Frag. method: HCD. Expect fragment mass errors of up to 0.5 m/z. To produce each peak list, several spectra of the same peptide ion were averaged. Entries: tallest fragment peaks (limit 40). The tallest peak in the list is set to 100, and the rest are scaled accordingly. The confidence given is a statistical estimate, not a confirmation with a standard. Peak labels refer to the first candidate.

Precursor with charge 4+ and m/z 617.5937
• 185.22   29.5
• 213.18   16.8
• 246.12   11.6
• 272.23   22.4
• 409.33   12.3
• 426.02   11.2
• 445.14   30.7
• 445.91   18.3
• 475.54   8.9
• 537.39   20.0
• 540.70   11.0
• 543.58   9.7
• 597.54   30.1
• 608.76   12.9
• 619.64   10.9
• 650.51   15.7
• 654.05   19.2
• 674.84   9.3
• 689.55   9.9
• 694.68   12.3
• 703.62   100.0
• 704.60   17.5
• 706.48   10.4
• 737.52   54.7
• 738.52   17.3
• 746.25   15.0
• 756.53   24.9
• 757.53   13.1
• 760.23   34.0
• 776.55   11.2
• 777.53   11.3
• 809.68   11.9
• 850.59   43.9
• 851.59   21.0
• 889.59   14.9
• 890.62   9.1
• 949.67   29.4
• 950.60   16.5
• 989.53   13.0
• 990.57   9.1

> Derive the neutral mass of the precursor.
2466.346 Da, found by subtracting 1.00728 from the m/z and multiplying the difference by 4.

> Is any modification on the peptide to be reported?
None to report.

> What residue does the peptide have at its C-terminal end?
R, arginine.

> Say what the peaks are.
m/z 272.23: y2+ +PR
m/z 409.33: y3+ +H
m/z 537.39: y4+ +Q
m/z 650.51: y5+ +L
m/z 737.52: y6+ +S
m/z 850.59: y7+ +L
m/z 426.02: y7++
m/z 949.67: y8+ +V
m/z 475.54: y8++
m/z 213.18: b2+ +VL
m/z 706.48: b6+
m/z 674.84: b13++
m/z 703.62: b14++ +G
m/z 760.23: b15++ +I
m/z 809.68: b16++ +V
m/z 689.55: b6-NH3+
m/z 694.68: b14-H2O++
m/z 185.22: a2+
m/z 738.52: y6+ M+1
m/z 851.59: y7+ M+1
m/z 950.60: y8+ M+1

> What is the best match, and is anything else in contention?
VLISHRPSDASGQGIVLSLQHPR 0.99

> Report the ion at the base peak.
m/z 703.62 is identified as b14++, representing the first 14 residues (VLISHRPSDASGQG), charge 2+.

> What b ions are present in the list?
b2, b6, b13, b14, b15 and b16.